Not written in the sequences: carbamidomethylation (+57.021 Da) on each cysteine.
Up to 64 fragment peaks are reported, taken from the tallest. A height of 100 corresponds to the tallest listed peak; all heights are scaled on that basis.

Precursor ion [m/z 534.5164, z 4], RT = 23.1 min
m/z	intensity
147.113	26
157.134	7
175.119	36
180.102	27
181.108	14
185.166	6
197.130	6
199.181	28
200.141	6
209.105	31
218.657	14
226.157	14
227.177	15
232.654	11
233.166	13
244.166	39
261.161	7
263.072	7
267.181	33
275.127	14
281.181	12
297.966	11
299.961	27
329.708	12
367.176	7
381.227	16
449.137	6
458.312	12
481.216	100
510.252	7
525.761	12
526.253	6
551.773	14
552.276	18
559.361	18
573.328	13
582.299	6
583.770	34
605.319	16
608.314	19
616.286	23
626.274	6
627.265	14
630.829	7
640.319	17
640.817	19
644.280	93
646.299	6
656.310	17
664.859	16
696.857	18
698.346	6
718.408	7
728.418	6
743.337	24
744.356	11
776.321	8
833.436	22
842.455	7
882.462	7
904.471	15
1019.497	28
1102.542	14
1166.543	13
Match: HATGNYVIIM(+15.99)DADLSHHPK
Match confidence: 99%
Could also be: none found
Modifications: oxidation on M10; Molecular formula: C93H143N27O29S; Bonds covered: 15 of 18; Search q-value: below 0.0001; Source protein: Dolichol-phosphate mannosyltransferase subunit 1 (Dpm1, O70152); Protein's organism: Mus musculus; Neutral mass: 2134.036 Da
Peak labels:
147.113	26	y1
157.134	7	none
175.119	36	none
180.102	27	none
181.108	14	a2
185.166	6	none
197.130	6	none
199.181	28	internal II-CO
200.141	6	none
209.105	31	b2
218.657	14	none
226.157	14	y2-H2O
227.177	15	internal II
232.654	11	none
233.166	13	none
244.166	39	y2
261.161	7	none
263.072	7	internal M(+15.99)D
267.181	33	none
275.127	14	internal HH
281.181	12	none
297.966	11	none
299.961	27	none
329.708	12	none
367.176	7	b4
381.227	16	y3
449.137	6	internal M(+15.99)DAD
458.312	12	none
481.216	100	b5
510.252	7	y9++
525.761	12	none
526.253	6	none
551.773	14	y10-CH4SO++
552.276	18	y14+++
559.361	18	none
573.328	13	none
582.299	6	none
583.770	34	y10++
605.319	16	y5
608.314	19	y11-CH4SO++
616.286	23	b11++
626.274	6	b6-H2O
627.265	14	b6-NH3
630.829	7	none
640.319	17	y11++
640.817	19	y11++ iso1
644.280	93	b6
646.299	6	none
656.310	17	none
664.859	16	y12-CH4SO++
696.857	18	y12++
698.346	6	none
718.408	7	y6
728.418	6	none
743.337	24	b7
744.356	11	none
776.321	8	none
833.436	22	y7
842.455	7	none
882.462	7	none
904.471	15	y8
1019.497	28	y9
1102.542	14	y10-CH4SO
1166.543	13	y10

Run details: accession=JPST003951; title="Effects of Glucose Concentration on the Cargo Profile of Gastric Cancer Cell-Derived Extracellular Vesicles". Taxon: Mus musculus. Sample conditions: strain: GAN-KP gastric cancer cells; material: extracellular vesicles from conditioned medium. Proteins were digested with trypsin. Mass spectrometer used: Q Exactive.